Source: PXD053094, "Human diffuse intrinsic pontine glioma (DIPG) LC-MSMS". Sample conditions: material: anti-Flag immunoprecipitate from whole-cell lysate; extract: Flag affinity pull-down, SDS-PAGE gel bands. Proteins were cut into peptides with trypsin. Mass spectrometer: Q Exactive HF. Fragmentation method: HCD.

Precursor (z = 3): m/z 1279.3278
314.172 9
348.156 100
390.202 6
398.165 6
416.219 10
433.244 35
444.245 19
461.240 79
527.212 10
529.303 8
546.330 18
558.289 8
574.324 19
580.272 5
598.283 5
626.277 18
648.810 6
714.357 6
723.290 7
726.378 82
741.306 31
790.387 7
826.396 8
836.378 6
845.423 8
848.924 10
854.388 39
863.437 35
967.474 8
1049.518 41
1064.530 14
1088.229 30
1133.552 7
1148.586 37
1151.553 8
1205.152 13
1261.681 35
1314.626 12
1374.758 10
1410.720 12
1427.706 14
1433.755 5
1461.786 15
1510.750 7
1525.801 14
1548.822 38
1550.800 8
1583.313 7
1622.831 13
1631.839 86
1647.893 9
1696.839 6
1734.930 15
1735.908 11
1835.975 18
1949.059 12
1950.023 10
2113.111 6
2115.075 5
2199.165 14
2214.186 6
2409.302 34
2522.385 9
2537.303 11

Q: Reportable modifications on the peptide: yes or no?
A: Affirmative: deamidation on N7.

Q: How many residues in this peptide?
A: The peptide is 35 residues long.

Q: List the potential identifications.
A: AEFILPN(+0.98)GQEVDLPISYLTSVSSLIVWHPANPAEK
How sure: high

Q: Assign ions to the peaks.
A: y4 = 444.245, y5 = 558.289, y7 = 726.378, y8 = 863.437, y9 = 1049.518, y10 = 1148.586, y11 = 1261.681, y12 = 1374.758, y13 = 1461.786, y14 = 1548.822, y15 = 1647.893, y16 = 1734.930, y17 = 1835.975, y18 = 1949.059, y20 = 2199.165, y22 = 2409.302, y22++ = 1205.152, y23 = 2522.385, y28++ = 1525.801, y29++ = 1583.313, y30++ = 1631.839, b3 = 348.156, b4 = 461.240, b5 = 574.324, b12 = 1314.626, b13 = 1427.706, y8-H2O = 845.423, y30-H2O++ = 1622.831, y32-H2O++ = 1735.908, b8-NH3 = 826.396, a4 = 433.244, a5 = 546.330, int(EFI) = 390.202, int(PN(+0.98)GQ) = 398.165, int(PN(+0.98)GQE) = 527.212, int(PANPAE) = 580.272, int(PN(+0.98)GQEV) = 626.277

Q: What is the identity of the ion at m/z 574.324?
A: m/z 574.324 represents b5, namely the first 5 residues (AEFIL), charge 1+.

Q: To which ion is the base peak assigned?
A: The identity of the m/z 348.156 peak is b3: the first 3 residues (AEF), charge 1+.